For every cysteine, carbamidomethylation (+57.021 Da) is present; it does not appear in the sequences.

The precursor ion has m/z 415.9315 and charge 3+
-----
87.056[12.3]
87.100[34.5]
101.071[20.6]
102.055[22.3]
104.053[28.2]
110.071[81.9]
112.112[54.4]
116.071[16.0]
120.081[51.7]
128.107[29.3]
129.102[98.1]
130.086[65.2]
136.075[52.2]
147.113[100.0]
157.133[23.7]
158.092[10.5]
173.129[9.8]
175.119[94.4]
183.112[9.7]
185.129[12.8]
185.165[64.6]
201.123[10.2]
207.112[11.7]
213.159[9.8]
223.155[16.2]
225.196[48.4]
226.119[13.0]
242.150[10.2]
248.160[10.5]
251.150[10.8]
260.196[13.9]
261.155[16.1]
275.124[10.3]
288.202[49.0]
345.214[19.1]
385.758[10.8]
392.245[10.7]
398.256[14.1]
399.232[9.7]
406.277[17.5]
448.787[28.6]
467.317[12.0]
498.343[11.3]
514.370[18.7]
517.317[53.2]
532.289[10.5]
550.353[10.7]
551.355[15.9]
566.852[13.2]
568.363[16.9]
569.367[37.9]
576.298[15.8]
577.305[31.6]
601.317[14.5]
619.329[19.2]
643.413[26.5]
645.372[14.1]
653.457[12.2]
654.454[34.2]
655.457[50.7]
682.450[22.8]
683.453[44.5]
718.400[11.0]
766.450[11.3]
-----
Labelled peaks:
y1+ 175.119
y2+ 288.202
y4+ 498.343
y6++ 392.245
y7++ 448.787
y8++ 517.317
y8+++ 345.214
y9++ 566.852
b2+ 213.159
y1-NH3+ 158.092
y6-NH3+ 766.450
a2+ 185.165
internal IER 399.232
immonium E 102.055
immonium H 110.071
Assignment: LVHIERPILR
Posterior probability: 99%
Molecular formula: C57H100N18O13
Residues the ladder does not order: E5-R6, P7-I8

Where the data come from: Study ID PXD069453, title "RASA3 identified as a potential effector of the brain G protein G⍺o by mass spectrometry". The sample analysed here came from Mus musculus. Sample details: material: whole brain lysate immunoprecipitate; treatment: anti-Gαo IP, GDP; dose: 100 µM nucleotide; extract: gel plug in-gel tryptic digest. Digest: trypsin. Fragmentation was carried out by HCD, with Q Exactive Plus as the instrument.